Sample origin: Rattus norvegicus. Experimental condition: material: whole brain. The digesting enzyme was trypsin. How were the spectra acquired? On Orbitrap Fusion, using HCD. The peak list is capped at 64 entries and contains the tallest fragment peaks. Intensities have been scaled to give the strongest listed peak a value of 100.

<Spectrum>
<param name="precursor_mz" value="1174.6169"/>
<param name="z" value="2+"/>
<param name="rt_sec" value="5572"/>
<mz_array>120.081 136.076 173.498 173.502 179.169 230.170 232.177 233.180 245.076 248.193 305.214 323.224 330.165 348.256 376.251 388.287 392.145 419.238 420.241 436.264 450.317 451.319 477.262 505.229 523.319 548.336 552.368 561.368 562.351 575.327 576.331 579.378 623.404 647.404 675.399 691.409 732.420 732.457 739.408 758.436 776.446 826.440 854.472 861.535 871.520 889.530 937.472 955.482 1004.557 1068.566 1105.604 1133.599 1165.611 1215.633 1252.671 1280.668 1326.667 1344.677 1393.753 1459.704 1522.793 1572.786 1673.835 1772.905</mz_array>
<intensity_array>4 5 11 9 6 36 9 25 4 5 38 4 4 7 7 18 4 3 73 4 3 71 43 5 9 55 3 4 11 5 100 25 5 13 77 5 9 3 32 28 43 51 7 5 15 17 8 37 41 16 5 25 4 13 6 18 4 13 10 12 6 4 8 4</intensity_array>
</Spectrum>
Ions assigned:
451.32,y1
579.38,y2
739.41,y3
826.44,y4
955.48,y5
1068.57,y6
1215.63,y7
1344.68,y8
1459.70,y9
1572.79,y10
1673.84,y11
1772.91,y12
420.24,b1
477.26,b2
576.33,b3
675.40,b4
776.45,b5
889.53,b6
1004.56,b7
1133.60,b8
1280.67,b9
1393.75,b10
1522.79,b11
561.37,y2-H2O
562.35,y2-NH3
937.47,y5-H2O
1326.67,y8-H2O
758.44,b5-H2O
871.52,b6-H2O
548.34,a3
647.40,a4
861.54,a6
1105.60,a8
1252.67,a9
1165.61,prec-H2O++
245.08,DE internal
330.17,TID internal
392.15,DEF internal
505.23,IDEF internal
120.08,Imm-F
305.21,intact tag
Sequence: (+304.21)-DGVVTIDEFIESC(+57.02)QK(+304.21), probability 0.99
PTMs: a TMTpro tag on the N-terminus, carbamidomethylation on C13 and a TMTpro tag on K15; Elemental formula: C90[13C]14H168N20[15N]4O34S; Theoretical neutral mass: 2347.2227 Da; Organism: Rattus norvegicus; Observed mass: 2347.219 Da; Order taken from the database: none